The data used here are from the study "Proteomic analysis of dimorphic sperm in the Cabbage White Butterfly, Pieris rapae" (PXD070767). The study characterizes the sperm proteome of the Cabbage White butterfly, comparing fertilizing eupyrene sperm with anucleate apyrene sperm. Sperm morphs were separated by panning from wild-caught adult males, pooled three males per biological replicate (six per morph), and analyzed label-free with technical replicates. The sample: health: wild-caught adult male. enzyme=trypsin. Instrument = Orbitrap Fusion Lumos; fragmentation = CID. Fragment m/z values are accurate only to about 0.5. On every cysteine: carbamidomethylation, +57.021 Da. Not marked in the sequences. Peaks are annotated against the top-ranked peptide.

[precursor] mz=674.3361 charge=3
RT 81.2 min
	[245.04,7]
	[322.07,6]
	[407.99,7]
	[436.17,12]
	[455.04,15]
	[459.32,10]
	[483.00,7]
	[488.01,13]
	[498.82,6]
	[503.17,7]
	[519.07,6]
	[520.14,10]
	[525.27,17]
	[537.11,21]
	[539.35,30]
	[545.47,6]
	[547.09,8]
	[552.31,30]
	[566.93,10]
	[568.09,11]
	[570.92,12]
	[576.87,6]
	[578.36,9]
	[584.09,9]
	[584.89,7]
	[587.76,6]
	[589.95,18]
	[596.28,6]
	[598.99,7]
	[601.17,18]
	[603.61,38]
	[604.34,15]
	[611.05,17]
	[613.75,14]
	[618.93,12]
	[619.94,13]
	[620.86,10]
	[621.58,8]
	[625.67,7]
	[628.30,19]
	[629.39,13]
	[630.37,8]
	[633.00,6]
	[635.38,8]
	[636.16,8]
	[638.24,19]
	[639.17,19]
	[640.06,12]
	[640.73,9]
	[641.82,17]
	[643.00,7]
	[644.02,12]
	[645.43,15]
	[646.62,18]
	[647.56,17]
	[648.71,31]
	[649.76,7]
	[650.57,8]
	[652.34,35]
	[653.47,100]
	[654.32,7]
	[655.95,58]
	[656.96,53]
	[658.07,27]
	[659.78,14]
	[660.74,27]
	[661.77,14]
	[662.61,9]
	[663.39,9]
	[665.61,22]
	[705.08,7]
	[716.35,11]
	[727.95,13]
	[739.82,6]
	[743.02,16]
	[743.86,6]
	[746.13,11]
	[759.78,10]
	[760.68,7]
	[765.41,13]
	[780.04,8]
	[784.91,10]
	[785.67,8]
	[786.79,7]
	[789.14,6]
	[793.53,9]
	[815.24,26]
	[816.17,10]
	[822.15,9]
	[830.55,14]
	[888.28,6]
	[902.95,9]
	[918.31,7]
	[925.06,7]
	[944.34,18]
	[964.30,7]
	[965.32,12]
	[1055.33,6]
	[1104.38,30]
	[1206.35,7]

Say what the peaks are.
436.17 → y3+ +NFR
537.11 → y4+ +T
652.34 → y5+ +D
815.24 → y6+ +Y
944.34 → y7+ +E
716.35 → y12++
964.30 → b9+
539.35 → b10++ +I
1206.35 → b11+ +E
603.61 → b11++
743.02 → b13++ +YD
793.53 → b14++ +T
459.32 → b4-H2O+
520.14 → y4-NH3+ or y8-H2O++
816.17 → y6+ 13C

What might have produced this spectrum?
1. LLIHLGDSDIEYDTNFR [very high]

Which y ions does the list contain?
y3, y4, y5, y6, y7 and y12.